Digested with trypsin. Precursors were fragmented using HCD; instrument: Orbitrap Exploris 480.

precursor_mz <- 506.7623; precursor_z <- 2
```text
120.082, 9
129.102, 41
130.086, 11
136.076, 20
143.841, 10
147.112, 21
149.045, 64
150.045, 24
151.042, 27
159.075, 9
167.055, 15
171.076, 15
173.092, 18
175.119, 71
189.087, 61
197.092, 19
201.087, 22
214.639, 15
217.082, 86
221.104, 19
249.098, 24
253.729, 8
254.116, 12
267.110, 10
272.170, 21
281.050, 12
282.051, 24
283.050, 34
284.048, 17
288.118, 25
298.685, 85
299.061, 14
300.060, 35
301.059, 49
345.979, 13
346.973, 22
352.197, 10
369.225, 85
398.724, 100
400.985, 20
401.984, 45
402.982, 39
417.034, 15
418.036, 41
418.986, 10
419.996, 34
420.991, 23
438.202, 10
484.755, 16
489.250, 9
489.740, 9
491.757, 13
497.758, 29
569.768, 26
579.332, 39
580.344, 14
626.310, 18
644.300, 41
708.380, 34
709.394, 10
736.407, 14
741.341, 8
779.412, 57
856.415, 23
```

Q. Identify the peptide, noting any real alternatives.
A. RTDSSPPPR, good

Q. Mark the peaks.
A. 175.119 [y1], 272.170 [y2], 369.225 [y3], 856.415 [y8], 644.300 [b6], 741.341 [b7], 352.197 [y3-NH3], 497.758 [precursor-H2O++]